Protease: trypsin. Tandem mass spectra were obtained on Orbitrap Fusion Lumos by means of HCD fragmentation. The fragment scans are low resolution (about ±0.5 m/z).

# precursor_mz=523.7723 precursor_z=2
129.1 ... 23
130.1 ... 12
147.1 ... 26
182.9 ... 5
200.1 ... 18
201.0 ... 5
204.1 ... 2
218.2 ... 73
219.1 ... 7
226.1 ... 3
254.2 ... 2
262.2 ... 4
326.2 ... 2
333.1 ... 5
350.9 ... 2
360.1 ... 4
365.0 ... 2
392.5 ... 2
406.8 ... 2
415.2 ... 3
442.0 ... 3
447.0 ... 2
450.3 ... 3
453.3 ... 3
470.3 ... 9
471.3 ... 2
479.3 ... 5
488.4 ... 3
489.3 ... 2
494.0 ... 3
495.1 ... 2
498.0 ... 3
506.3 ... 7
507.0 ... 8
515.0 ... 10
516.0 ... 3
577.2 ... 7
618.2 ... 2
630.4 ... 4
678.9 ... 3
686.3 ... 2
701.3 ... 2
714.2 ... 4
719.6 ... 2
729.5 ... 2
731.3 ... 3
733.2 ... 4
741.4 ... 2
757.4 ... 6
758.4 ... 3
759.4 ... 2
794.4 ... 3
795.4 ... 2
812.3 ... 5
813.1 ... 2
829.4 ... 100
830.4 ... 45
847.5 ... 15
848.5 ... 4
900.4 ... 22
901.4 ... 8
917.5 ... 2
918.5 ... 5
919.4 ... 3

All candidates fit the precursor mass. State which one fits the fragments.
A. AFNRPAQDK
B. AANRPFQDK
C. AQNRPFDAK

C

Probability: 99%
Fragment assignments: 129.1 [y(1)-H2O], 147.1 [y(1)], 200.1 [b(2)], 218.2 [y(2)], 333.1 [y(3)], 453.3 [b(4)-NH3], 470.3 [b(4)], 471.3 [b(4) isotope], 515.0 [precursor-H2O++], 577.2 [y(5)], 812.3 [b(7)-NH3], 813.1 [b(7)-NH3 isotope], 829.4 [b(7)], 830.4 [b(7) isotope], 847.5 [y(7)], 848.5 [y(7) isotope], 900.4 [b(8)], 901.4 [b(8) isotope]